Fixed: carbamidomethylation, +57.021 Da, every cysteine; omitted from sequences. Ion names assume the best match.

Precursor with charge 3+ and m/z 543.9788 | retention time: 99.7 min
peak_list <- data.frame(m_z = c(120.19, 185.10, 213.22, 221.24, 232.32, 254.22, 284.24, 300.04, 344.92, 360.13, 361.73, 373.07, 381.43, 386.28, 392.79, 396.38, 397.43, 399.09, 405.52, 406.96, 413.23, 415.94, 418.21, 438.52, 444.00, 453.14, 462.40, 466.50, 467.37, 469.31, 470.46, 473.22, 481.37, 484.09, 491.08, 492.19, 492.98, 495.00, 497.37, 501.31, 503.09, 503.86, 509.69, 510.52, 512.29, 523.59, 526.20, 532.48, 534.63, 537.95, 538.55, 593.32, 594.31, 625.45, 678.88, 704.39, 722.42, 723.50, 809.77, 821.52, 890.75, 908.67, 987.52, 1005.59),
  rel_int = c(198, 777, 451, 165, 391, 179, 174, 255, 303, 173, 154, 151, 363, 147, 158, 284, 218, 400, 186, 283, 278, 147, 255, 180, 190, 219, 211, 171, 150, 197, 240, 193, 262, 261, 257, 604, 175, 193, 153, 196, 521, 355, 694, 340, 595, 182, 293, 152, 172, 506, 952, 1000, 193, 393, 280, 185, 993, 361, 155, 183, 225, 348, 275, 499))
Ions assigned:
| m/z | ion |
|---|---|
| 232.32 | y2 |
| 492.19 | y4 |
| 593.32 | y5 |
| 722.42 | y6 |
| 821.52 | y7 |
| 1005.59 | y9 |
| 503.09 | y9++ |
| 213.22 | b2 |
| 399.09 | b4 |
| 512.29 | b5 |
| 625.45 | b6 |
| 405.52 | b8++ |
| 396.38 | b8-H2O++ |
| 185.10 | a2 |
| 361.73 | b7++ or y6++ |
| 704.39 | y6-H2O or b7-H2O |
| 908.67 | b9 or y8 |
| 537.95 | p-H2O+++ |
| 120.19 | imm. F |
| 594.31 | y5 iso1 |
| 723.50 | y6 iso1 |
Rank 1: IVEGILPSVETFLGR (secure)
Mass error: +0.5 ppm
Backbone bonds with an ion: 9 of 14
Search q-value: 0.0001
Observed mass: 1628.915 Da

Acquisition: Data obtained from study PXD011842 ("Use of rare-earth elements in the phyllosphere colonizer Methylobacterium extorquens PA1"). In terms of species, the sample is from Methylorubrum extorquens PA1. The sample: strain: PA1; material: bacterial cells; setting: in planta (Arabidopsis thaliana phyllosphere). The digestion used trypsin. Measured on Orbitrap Fusion (HCD). Fragment tolerance: 0.5 m/z.